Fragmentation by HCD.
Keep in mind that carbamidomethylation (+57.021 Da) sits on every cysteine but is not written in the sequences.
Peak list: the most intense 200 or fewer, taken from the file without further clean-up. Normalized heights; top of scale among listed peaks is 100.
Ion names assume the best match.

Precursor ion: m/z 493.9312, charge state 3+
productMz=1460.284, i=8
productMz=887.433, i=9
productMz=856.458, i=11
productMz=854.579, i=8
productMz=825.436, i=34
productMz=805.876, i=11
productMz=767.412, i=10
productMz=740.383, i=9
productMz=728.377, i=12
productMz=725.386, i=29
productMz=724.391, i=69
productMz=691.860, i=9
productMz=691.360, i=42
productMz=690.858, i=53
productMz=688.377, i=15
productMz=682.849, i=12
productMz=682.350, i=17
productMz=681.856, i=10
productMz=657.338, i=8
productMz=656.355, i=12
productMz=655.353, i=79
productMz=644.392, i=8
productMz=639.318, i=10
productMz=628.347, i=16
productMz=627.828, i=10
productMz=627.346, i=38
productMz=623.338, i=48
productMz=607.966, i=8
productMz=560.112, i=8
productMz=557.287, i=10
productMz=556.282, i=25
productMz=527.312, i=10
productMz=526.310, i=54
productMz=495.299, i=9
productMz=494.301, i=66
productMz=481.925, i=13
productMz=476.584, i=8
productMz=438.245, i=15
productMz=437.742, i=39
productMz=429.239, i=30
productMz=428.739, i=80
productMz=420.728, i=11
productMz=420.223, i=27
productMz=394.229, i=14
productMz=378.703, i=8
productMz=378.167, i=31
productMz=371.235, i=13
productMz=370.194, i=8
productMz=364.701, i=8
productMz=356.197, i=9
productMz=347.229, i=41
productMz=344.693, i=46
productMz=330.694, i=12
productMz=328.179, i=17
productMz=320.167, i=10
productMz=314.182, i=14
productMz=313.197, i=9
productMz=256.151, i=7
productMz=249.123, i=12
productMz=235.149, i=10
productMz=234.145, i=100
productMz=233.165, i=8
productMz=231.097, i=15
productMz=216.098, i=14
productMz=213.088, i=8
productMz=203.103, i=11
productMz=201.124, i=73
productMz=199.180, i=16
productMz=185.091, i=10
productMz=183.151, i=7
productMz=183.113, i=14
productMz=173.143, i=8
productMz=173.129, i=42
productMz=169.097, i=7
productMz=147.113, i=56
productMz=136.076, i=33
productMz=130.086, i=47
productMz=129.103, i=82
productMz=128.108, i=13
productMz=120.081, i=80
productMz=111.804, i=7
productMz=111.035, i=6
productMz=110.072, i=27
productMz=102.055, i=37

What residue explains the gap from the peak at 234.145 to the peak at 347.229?
The difference is 113.084, which corresponds to leucine or isoleucine (L/I), residue mass 113.084.

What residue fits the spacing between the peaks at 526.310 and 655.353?
The gap amounts to 129.043; the matching residue is glutamate (E) at residue mass 129.043.

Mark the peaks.
imm(E) 102.06, imm(F) 120.08, a2 129.10, y1-NH3 130.09, y1 147.11, internal LS-CO 173.13, internal LS-H2O 183.11, internal TT-H2O 185.09, internal LS 201.12, internal TT 203.10, internal ET-H2O 213.09, internal ET 231.10, y2 234.15, y2 13C 235.15, b3 313.20, b6^2 328.18, y3 347.23, b7-NH3^2 370.19, internal TEF 378.17, b7^2 378.70, b8-H2O^2 420.22, b8-H2O^2 13C 420.73, b5 526.31, b5 13C 527.31, y5 623.34, b6 655.35, b6 13C 656.36, y12-H2O^2 681.86, y12-NH3^2 682.35, y12-NH3^2 13C 682.85, y12^2 690.86, y12^2 13C 691.36, y12^2 13C2 691.86, y6 724.39, y7 825.44

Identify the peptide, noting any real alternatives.
VGRVNETTEFLSK
How sure: 0.99
Alternatives: none in contention

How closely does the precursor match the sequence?
With a calculated m/z of 493.9316, the error comes to -0.8 ppm.